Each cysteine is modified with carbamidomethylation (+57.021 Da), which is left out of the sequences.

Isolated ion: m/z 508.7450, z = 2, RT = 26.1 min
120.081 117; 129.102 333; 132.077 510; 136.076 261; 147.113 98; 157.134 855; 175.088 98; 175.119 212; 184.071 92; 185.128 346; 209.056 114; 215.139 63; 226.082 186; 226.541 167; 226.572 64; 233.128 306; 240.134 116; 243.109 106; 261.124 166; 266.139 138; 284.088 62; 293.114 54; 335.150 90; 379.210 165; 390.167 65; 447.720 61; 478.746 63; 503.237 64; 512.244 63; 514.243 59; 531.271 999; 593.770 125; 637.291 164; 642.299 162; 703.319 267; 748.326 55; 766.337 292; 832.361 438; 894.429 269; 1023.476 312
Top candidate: ALEGDPVCR (prob. 99%)
Monoisotopic mass: 1015.4757 Da
Mass error: -0.2 ppm
From protein: Acetate kinase (ackA, A0ABX5QPL8)
Neutral mass: 1015.475 Da
Ions assigned: a2 = 157.134; y1 = 175.119; b2 = 185.128; y4++ = 266.139; y2 = 335.150; y4-NH3 = 514.243; y4 = 531.271; y6 = 703.319; y7 = 832.361

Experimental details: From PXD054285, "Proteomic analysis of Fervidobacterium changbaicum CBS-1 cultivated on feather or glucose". The specimen is from Fervidobacterium changbaicum. Recorded for this sample: strain: CBS-1; genome: CP026721. Peptides were produced with trypsin as the protease. Spectra from Orbitrap Exploris 480.